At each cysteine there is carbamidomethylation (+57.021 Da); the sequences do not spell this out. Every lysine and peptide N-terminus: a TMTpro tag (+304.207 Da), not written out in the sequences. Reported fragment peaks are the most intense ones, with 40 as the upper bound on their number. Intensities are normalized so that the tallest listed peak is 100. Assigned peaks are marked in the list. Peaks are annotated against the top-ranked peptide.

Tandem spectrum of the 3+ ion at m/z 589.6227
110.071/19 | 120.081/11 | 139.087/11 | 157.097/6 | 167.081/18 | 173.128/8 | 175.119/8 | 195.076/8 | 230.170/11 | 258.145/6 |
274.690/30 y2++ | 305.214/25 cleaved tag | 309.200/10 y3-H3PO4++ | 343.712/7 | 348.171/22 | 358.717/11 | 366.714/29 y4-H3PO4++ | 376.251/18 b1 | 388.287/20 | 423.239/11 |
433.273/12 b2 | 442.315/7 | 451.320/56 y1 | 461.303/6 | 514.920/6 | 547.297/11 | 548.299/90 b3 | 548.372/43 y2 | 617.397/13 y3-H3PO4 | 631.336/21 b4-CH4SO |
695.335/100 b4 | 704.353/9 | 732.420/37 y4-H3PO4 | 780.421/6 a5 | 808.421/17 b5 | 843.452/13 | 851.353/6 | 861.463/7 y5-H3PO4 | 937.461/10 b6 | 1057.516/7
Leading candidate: AGDM(ox)LEDS(ph)PK 99%
Molecular formula: C59[13C]14H122N13[15N]4O28PS; Monoisotopic mass: 1765.8455 Da; Mass error: +0.5 ppm; Source protein: Hepatoma-derived growth factor (Hdgf, Q8VHK7); Observed mass: 1765.846 Da; Residues whose order the peaks leave open: D7-S8

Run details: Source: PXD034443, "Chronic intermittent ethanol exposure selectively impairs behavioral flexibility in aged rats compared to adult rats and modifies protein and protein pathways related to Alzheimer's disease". Sample organism: Rattus norvegicus. Conditions of this sample: material: hippocampus; time: young adult (8 weeks old at start); extract: phosphopeptide enrichment; tmt mix: ethanol gavage and water gavage rats; fraction: 3. Protease: trypsin. The instrument in this experiment was Q Exactive HF.